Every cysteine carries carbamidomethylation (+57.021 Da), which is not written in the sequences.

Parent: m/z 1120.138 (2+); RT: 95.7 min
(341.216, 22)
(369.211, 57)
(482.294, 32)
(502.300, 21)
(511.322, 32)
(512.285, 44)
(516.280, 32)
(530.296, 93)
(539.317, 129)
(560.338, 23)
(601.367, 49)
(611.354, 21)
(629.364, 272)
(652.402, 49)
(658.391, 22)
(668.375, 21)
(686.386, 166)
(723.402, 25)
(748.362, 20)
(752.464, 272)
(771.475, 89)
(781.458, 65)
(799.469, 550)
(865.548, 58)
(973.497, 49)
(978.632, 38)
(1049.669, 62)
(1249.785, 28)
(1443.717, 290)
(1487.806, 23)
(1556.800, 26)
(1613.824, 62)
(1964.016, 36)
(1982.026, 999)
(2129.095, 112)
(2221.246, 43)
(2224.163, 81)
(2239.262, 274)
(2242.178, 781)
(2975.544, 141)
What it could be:
  IFSNQSALESLALIPLQGPLK (0.90)
Mods: none
Formula: C103H171N25O30
Matched intensity: 15%
Bonds covered: 6 of 20
Neutral mass: 2238.261 Da
Residues whose order the peaks leave open: I1-A7, L8-E9, S10-L11, P15-K21
Assignments:
mz,ion
752.464,y7
865.548,y8
978.632,y9
1049.669,y10
1249.785,y12
748.362,b7
1487.806,b14
2239.262,p

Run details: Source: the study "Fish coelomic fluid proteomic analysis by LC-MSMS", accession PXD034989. The protein sample was treated with trypsin for digestion. These spectra were measured on timsTOF Pro.